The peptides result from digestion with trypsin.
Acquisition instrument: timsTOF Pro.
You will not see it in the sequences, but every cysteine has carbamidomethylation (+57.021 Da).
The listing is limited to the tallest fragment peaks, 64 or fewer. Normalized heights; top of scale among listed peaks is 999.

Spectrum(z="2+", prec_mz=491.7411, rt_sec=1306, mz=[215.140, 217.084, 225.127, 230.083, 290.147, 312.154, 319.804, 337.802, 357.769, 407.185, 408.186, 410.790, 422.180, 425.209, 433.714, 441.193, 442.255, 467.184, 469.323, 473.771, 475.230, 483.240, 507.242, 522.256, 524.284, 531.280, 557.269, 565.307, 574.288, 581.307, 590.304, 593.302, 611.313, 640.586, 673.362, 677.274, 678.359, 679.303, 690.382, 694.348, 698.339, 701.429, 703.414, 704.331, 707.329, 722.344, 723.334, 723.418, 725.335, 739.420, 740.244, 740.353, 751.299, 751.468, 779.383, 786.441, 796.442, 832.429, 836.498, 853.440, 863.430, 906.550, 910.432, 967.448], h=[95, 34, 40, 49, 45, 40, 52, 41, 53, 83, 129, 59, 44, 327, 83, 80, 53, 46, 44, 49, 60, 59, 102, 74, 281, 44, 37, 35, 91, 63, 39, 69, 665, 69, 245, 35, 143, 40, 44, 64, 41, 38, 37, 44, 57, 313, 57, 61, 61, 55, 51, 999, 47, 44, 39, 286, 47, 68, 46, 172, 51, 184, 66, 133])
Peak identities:
740.353  y6
611.313  y5
425.209  y3
722.344  y6-H2O
524.284  y4
853.440  y7
408.186  y3-NH3
215.140  a2
441.193  b4-H2O
593.302  y5-H2O
483.240  precursor-NH3²⁺
723.334  y6-NH3
225.127  b2-H2O
Interpretation: EIESVYSR (99%)
Calculated monoisotopic mass: 981.4767 Da | Error: -9.2 ppm | Share of listed intensity explained: 49% | Cleavages seen: 5 of 7 | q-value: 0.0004 | Precursor neutral mass: 981.468 Da | Stretches of unproven order: Y6-R8